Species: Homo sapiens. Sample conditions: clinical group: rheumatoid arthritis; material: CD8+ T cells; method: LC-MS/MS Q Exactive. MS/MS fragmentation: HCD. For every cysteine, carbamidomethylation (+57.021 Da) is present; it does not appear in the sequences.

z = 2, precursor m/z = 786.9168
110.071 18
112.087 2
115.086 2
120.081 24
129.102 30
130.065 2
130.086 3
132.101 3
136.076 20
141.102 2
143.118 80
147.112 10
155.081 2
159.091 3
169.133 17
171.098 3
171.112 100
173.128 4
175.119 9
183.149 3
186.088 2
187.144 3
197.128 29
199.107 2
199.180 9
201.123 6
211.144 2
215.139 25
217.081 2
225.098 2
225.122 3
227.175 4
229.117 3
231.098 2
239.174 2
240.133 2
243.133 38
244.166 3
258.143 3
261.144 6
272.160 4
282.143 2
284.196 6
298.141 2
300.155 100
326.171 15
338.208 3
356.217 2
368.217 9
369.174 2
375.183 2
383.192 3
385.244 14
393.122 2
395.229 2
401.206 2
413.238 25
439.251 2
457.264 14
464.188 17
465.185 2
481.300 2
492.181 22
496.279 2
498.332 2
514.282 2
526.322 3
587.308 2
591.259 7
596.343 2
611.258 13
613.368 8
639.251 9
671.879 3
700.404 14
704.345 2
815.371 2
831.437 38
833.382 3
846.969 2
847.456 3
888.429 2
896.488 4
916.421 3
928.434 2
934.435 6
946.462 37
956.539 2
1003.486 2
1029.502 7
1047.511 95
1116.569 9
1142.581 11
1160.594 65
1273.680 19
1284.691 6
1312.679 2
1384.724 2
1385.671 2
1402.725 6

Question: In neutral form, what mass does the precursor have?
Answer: The value is 1571.819 Da, the product of (m/z − 1.00728) and 2.

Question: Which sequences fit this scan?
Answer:
* GIEILTDMSRPVEL (secure, 99%)

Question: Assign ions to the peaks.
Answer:
- Imm-R-NH3, 112.087
- y1, 132.101
- a2, 143.118
- internal PV-CO, 169.133
- b2, 171.112
- internal LT-CO, 187.144
- internal PV, 197.128
- internal IL-CO, 199.180
- internal VE-CO, 201.123
- internal LT, 215.139
- internal TD, 217.081
- internal IL, 227.175
- internal VE, 229.117
- y2-H2O, 243.133
- y2, 261.144
- a3, 272.160
- b3-H2O, 282.143
- b3, 300.155
- internal PVE, 326.171
- internal IEI-H2O, 338.208
- internal IEI, 356.217
- internal MSR, 375.183
- a4, 385.244
- b4-H2O, 395.229
- b4, 413.238
- y4-H2O, 439.251
- y4, 457.264
- b5, 526.322
- y5-NH3, 596.343
- y5, 613.368
- y6, 700.404
- y7, 831.437
- y8, 946.462
- y9-H2O, 1029.502
- y9, 1047.511
- b10, 1116.569
- y10-H2O, 1142.581
- y10, 1160.594
- y11, 1273.680
- a12, 1284.691
- b12, 1312.679
- y12, 1402.725

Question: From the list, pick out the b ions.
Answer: b2, b3, b4, b5, b10 and b12.